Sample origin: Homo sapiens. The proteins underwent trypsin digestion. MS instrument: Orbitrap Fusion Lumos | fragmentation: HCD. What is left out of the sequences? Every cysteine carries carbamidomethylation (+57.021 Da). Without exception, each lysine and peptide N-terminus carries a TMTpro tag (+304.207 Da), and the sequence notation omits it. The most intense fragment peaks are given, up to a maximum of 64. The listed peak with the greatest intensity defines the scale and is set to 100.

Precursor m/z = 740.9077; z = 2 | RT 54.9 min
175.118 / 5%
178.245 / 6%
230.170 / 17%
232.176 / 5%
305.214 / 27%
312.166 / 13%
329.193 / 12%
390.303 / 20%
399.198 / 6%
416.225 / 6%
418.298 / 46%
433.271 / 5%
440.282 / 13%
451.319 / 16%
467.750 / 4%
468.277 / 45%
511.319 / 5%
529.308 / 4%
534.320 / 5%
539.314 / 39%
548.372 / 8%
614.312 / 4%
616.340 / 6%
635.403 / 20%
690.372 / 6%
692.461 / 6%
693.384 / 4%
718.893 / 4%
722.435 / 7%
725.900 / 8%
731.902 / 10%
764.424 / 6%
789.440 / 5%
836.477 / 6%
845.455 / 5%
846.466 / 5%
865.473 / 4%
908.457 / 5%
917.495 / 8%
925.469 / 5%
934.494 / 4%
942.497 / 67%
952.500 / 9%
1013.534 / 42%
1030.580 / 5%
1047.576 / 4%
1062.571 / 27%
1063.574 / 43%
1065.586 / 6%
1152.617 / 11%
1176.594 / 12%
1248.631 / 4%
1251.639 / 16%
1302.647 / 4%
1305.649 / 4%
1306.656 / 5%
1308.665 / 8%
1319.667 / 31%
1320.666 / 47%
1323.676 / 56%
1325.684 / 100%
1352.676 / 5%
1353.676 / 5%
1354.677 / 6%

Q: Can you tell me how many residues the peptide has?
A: A total of 12 residues.

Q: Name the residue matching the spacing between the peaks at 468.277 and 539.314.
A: The interval measures 71.037 and matches alanine (A), residue mass 71.037.

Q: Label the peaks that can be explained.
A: y1 +R at 175.118, y3 +PG at 329.193, y4 +S at 416.225, y5 +I at 529.308, y6 +S at 616.340, y10 at 942.497, y11 +A at 1013.534, b1 +Y at 468.277, b2 +A at 539.314, b4 +PG at 693.384, b5 +A at 764.424, b6 +T at 865.473, b7 +S at 952.500, b8 +I at 1065.586, b9 +S at 1152.617, y3-NH3 at 312.166, y4-NH3 at 399.198, y10-NH3 at 925.469, b7-H2O at 934.494, b8-H2O at 1047.576, a1 at 440.282, a2 at 511.319, p-H2O++ at 731.902, intact tag at 305.214

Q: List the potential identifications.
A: YAPGATSISPGR [99%]
Probably mixed in: QQEVQLK (2+), giving y1 at 451.319, b3 at 690.372, y3 at 692.461, b4 at 789.440, b5 at 917.495, b6 at 1030.580